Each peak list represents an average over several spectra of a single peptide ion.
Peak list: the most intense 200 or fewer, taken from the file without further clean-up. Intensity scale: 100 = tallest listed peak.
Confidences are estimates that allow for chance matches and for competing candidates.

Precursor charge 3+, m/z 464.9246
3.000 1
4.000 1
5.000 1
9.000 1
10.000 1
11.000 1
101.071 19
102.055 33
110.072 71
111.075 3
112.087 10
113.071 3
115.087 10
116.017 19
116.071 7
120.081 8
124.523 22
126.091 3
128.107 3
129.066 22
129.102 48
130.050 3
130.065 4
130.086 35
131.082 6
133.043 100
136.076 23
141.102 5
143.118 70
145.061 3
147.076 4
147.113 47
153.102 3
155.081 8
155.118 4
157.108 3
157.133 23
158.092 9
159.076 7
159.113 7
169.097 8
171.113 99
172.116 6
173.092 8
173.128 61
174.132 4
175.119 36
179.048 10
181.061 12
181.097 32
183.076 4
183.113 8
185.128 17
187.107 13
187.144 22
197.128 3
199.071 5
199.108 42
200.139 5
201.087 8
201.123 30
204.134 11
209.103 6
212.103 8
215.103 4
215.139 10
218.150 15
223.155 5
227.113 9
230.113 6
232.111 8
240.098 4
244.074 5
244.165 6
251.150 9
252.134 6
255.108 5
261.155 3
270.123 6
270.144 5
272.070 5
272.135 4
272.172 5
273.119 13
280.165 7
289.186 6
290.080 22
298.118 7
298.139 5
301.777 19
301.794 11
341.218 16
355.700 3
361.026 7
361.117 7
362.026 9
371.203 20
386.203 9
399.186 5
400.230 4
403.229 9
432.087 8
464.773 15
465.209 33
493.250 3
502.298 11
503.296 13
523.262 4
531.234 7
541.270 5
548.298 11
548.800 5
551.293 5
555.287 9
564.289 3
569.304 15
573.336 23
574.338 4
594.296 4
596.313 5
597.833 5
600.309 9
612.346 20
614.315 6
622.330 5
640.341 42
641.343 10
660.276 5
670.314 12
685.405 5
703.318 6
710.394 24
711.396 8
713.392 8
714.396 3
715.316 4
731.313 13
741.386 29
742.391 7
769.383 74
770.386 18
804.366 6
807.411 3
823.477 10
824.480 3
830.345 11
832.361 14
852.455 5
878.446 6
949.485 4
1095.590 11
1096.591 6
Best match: PTVSGQLHAVNAAK
Probability correct: 99%
Modifications: none
Calculated mass: 1391.7521 Da
Explained intensity: 31%
Protein match: AsmA family protein YicH (yicH, P31433)
Order taken from the database: P1-T2, S4-Q6
Interpreted peaks: y1 147.113, y2 218.150, y3 289.186, y4 403.229, y5 502.298, y6 573.336, y7 710.394, y7++ 355.700, y8 823.477, y11 1095.590, y11++ 548.298, y12++ 597.833, b2 199.108, y1-H2O 129.102, y1-NH3 130.086, y2-H2O 200.139, y2-NH3 201.123, y4-NH3 386.203, b2-H2O 181.097, b3-H2O 280.165, a2 171.113, SGQ-H2O internal 255.108, SGQ internal 273.119, imm Q 101.071, imm H 110.072, imm H iso1 111.075, a2 iso1 172.116, y11++ iso1 548.800, y6 iso1 574.338, y7 iso1 711.396, y8 iso1 824.480, y11 iso1 1096.591

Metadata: The sample originates from Escherichia coli. The peptide ions were fragmented by HCD.